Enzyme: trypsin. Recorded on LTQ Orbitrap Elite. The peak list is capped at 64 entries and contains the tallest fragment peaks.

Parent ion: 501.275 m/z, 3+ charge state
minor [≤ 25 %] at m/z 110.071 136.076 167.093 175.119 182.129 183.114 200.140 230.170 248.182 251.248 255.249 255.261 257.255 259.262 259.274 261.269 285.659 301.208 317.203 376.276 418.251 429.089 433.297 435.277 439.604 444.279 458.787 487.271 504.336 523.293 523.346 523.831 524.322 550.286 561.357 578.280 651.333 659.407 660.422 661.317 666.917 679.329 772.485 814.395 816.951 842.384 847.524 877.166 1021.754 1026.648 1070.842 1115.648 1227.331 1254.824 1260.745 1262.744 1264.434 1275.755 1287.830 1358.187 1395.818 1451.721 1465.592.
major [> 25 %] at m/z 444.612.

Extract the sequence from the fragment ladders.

The uncharged mass of the precursor at m/z 501.275 (3+) is 1500.803 Da.

Reading from the C-terminal end, the y series starts at water plus a proton (19.018):
y1 376.276: +357.258 = K(+229.16)
y2 433.297: +57.021 = G
y3 504.336: +71.039 = A
y4 561.357: +57.021 = G
y5 660.422: +99.065 = V
Step from the last y ion to MH+: 841.39 = an unread stretch

b ladder (N-terminus first), start = proton (1.007):
b1 317.203: +316.196 = S with the terminal +229.16
b2 418.251: +101.048 = T
b3 578.280: +160.029 = C(+57.02)
b4 679.329: +101.049 = T

Between the cleavages of b 679.329 and y 660.422, by the precursor mass: 163.07 = Y

The matched sequence, (+229.16)-STC(+57.02)TYVGAGK(+229.16), has a theoretical mass of 1500.801 Da.

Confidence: near certain, 99%
Peak identities:
y1 +K(+229.16)	376.28
y2 +G	433.30
y3 +A	504.34
y4 +G	561.36
y5 +V	660.42
b1 +(+229.16)-S	317.20
b2 +T	418.25
b3 +C(+57.02)	578.28
b4 +T	679.33
b4-H2O	661.32
a3	550.29
a4	651.33
immonium Y	136.08
intact tag	230.17